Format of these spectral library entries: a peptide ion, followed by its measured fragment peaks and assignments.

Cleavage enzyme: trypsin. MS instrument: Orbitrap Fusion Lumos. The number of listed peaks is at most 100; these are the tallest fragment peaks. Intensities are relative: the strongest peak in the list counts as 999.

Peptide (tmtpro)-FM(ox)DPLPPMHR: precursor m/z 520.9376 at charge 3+
149.044	154	?
167.055	370	?
169.052	113	?
175.118	69	y1
223.063	150	?
225.042	138	?
226.815	332	?
226.830	179	?
239.094	99	?
270.638	85	y4(2+)
281.051	146	?
283.049	126	?
299.061	999	?
299.082	69	?
301.058	867	?
305.214	68	cleaved tag
319.165	81	y5(2+)
344.976	153	?
346.972	302	?
357.067	115	?
359.027	131	?
361.025	251	?
415.036	81	?
417.033	365	?
420.735	37	?
424.288	37	a1
441.307	38	?
451.319	74	?
452.281	148	b1
476.945	57	?
480.236	41	?
523.243	48	y4-17
533.322	91	?
533.486	33	?
540.270	150	y4
577.288	44	?
599.320	46	b2
620.298	51	y5-17
637.322	544	y5
650.345	180	b3-64
714.345	317	b3
745.242	62	?
977.453	34	?
1436.028	42	?
1558.236	56	?
Probability correct: 0.99